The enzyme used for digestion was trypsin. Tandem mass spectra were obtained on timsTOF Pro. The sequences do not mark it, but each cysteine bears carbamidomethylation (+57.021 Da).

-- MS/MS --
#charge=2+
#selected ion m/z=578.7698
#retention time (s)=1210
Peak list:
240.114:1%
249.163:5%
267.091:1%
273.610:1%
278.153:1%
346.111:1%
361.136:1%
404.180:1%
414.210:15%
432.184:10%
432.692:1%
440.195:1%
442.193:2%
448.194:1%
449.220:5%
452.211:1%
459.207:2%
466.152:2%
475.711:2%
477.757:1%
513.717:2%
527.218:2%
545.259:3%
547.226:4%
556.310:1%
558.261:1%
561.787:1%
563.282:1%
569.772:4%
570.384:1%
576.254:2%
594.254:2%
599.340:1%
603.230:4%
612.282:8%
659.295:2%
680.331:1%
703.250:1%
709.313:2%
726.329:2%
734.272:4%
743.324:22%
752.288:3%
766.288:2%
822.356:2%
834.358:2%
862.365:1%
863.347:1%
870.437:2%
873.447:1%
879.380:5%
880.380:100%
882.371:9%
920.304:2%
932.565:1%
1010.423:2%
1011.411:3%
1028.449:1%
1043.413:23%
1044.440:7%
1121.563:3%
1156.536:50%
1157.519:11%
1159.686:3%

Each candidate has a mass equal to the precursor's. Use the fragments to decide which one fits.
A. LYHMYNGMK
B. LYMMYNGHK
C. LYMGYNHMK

Candidate A. b and y ions matched to peaks: 11 for A, 2 for B and 5 for C.

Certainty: 99%
Fragment annotation:
249.163 → a2
278.153 → y2
414.210 → b3
432.184 → y4-NH3
440.195 → b7++
449.220 → y4
513.717 → y8-NH3++
545.259 → b4
569.772 → p-H2O++
612.282 → y5
743.324 → y6
822.356 → b6
862.365 → b7-NH3
863.347 → y7-NH3
879.380 → b7
880.380 → y7
1010.423 → b8
1156.536 → p